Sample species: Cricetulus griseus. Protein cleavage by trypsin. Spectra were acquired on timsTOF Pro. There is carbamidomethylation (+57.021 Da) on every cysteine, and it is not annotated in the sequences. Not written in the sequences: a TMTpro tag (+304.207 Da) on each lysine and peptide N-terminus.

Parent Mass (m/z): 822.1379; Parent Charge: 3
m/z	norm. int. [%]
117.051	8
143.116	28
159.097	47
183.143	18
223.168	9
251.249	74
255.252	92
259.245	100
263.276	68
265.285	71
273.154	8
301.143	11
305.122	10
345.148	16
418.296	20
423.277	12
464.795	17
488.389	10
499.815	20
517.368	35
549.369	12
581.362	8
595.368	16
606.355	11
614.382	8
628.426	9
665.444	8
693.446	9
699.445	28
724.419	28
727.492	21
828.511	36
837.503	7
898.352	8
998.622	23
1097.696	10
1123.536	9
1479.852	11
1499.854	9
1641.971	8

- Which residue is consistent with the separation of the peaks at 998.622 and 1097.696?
  The residue mass of valine (V) is 99.068, which matches the gap of 99.074.

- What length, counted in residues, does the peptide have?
  Peptide length = 17 residues.

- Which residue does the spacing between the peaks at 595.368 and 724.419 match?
  Gap of 129.051 observed, consistent with residue mass 129.043 for glutamate (E).

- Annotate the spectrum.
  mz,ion
595.368,y3 +GSK
724.419,y4 +E
837.503,y5 +I
418.296,b1 +I
628.426,b3 +PI
828.511,b5 +AE
998.622,b7 +VA
1097.696,b8 +V

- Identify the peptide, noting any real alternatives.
  IPIAEVAVNWTEIEGSK (prob. 0.99)

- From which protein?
  Dolichyl-phosphate beta-glucosyltransferase (Alg5, A0A8C2MKH8), residues 273 to 289; number of other genes with the same peptide: 2.

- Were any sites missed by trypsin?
  There are none.

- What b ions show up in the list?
  b1, b3, b5, b7 and b8.